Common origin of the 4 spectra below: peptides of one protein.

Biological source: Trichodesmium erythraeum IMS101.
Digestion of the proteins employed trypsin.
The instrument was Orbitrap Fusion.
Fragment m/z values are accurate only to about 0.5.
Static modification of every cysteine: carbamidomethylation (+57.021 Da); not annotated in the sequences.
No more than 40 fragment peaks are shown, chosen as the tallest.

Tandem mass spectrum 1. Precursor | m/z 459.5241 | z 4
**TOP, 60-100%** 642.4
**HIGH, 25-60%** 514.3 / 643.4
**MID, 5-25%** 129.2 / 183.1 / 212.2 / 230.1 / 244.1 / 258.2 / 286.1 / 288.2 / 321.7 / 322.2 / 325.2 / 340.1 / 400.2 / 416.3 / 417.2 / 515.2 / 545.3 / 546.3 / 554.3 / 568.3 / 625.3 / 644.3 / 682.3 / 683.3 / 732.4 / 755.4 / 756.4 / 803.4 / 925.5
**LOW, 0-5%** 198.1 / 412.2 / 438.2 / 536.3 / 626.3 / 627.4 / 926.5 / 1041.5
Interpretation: GATKPINLDGIIPELRK
How sure: 99%
Matched peaks: y3 at 416.3, y4 at 545.3, y5 at 642.4, y5^2 at 321.7, y6 at 755.4, y8 at 925.5, y14^2 at 803.4, b3 at 230.1, b6 at 568.3, b7 at 682.3, y2-NH3 at 286.1, b3-H2O at 212.2, b4-H2O at 340.1, b5-NH3 at 438.2, b2 or y1-H2O at 129.2, y5-NH3 or y11-H2O^2 at 625.3, y4 isotope at 546.3, y8 isotope at 926.5

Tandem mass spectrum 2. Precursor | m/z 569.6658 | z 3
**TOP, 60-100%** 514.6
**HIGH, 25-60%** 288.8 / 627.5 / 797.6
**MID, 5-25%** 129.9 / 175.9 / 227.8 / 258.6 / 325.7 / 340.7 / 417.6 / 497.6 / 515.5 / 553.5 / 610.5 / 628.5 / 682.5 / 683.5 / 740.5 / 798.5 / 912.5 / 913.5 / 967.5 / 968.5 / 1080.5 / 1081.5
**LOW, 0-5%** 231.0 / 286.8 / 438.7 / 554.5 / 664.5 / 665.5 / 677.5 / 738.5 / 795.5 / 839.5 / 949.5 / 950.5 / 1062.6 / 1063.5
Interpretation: GATKPINLDGIIPELR
How sure: 99%
Matched peaks: y4 at 514.6, y5 at 627.5, y6 at 740.5, y7 at 797.6, y8 at 912.5, b7 at 682.5, b8 at 795.5, b10 at 967.5, b11 at 1080.5, y5-NH3 at 610.5, b7-H2O at 664.5, b10-H2O at 949.5, y4 isotope at 515.5, y5 isotope at 628.5, b7 isotope at 683.5, y7 isotope at 798.5, y8 isotope at 913.5, b10 isotope at 968.5, b11 isotope at 1081.5

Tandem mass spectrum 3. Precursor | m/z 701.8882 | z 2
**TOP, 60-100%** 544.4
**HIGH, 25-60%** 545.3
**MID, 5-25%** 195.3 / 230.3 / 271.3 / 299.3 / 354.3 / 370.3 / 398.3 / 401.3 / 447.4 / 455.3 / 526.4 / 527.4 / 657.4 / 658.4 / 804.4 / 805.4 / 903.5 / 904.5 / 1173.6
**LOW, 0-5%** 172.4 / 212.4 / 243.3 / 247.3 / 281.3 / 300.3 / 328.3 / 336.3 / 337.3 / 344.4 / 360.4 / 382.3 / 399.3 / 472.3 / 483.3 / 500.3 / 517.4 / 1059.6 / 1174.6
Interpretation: TQNGVVFIPSNVK
How sure: 99%
Matched peaks: y3 at 360.4, y4 at 447.4, y5 at 544.4, y6 at 657.4, y7 at 804.4, y8 at 903.5, y10 at 1059.6, y11 at 1173.6, b2 at 230.3, b3 at 344.4, b4 at 401.3, b5 at 500.3, y5-H2O at 526.4, y5-NH3 at 527.4, b5-NH3 at 483.3, a5 at 472.3, y5 isotope at 545.3, y6 isotope at 658.4, y7 isotope at 805.4, y8 isotope at 904.5, y11 isotope at 1174.6

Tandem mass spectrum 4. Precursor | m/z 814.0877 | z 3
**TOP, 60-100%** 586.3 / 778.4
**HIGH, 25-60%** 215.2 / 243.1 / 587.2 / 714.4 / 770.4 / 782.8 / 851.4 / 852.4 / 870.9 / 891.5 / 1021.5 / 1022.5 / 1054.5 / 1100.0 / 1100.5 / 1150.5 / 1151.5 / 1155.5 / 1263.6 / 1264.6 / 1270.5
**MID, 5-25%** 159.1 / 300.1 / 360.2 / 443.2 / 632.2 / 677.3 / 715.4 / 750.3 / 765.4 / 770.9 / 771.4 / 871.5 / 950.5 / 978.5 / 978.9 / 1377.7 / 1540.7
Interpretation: IEGADSQSLYLLEAVHKPEGQR
How sure: 99%
Matched peaks: y3 at 360.2, y5 at 586.3, y6 at 714.4, y7 at 851.4, y8 at 950.5, y9 at 1021.5, y10 at 1150.5, y11 at 1263.6, y11^2 at 632.2, y13^2 at 770.9, y15^2 at 870.9, y17^2 at 978.5, y20^2 at 1100.0, b2 at 243.1, b3 at 300.1, a2 at 215.2, y21-NH3^2 or y21-H2O^2 at 1155.5, y5 isotope at 587.2, y6 isotope at 715.4, y11 isotope at 1264.6

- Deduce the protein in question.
  Uncharacterized protein (Tery_4593, Q10W05).

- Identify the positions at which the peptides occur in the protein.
  TQNGVVFIPSNVK (41-53), IEGADSQSLYLLEAVHKPEGQR (249-270), GATKPINLDGIIPELR (276-291), GATKPINLDGIIPELRK (276-292).

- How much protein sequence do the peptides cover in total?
  The peptides cover 52 of the 364 residues, i.e. 14%.